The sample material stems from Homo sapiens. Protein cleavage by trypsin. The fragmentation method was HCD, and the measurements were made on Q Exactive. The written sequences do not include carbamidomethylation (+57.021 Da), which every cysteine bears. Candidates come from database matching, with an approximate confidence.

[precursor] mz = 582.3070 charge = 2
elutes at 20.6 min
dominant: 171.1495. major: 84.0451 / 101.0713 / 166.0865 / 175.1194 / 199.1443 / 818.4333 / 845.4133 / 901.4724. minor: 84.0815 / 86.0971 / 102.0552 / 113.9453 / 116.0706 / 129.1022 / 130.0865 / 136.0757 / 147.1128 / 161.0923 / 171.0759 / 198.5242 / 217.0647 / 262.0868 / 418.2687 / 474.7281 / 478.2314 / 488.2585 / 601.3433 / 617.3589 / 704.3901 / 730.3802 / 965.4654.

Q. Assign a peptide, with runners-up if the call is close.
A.
#1 VVM[+15.9949]NSAQASIK 0.99

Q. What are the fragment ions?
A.
* 171.1495 = a2+
* 818.4333 = y8+
* 101.0713 = Imm-Q
* 199.1443 = b2+
* 84.0451 = Imm-Q-NH3
* 901.4724 = y9-CH4SO+
* 147.1128 = y1+
* 86.0971 = Imm-L/I
* 418.2687 = y4+
* 129.1022 = y1-H2O+
* 965.4654 = y9+
* 617.3589 = y6+
* 474.7281 = y9-NH3++
* 704.3901 = y7+
* 130.0865 = y1-NH3+
* 262.0868 = internal M[+15.9949]N
* 84.0815 = Imm-K-NH3

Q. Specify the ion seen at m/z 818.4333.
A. m/z 818.4333 is identified as y8+, representing the last 8 residues (NSAQASIK), charge 1+.